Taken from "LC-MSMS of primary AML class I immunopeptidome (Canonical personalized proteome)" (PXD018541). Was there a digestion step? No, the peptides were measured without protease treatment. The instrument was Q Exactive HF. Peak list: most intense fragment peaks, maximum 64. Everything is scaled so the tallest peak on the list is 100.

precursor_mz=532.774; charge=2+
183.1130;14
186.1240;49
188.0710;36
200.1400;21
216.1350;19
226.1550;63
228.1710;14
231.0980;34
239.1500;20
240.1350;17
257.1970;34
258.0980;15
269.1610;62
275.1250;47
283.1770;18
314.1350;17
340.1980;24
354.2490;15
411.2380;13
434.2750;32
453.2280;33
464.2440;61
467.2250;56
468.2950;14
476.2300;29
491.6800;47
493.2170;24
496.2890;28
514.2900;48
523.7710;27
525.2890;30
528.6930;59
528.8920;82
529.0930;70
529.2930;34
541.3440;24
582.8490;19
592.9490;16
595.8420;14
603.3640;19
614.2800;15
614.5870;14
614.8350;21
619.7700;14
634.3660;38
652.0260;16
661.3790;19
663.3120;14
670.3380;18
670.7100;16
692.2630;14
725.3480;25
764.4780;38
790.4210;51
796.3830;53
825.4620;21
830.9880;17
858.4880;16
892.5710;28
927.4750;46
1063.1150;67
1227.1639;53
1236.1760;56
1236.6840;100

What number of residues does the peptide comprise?
The peptide is 9 residues long.

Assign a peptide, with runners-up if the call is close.
1. HHELHAAHL [firm, 99%]

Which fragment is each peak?
y2: 269.16
y8^2: 464.24
b8^2: 467.23
b7: 796.38
y7: 790.42
b2: 275.13
y8: 927.48
parent-18^2: 523.77
b6: 725.35
y3: 340.20
y6: 661.38
y4: 411.24

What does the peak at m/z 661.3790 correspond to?
m/z 661.3790 = y6; the last 6 residues (LHAAHL), charge 1+.

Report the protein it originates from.
DENN domain-containing protein 3 (DENND3, A2RUS2), residues 326 to 334.

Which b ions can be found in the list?
b2, b6, b7 and b8.

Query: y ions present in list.
y2, y3, y4, y6, y7 and y8.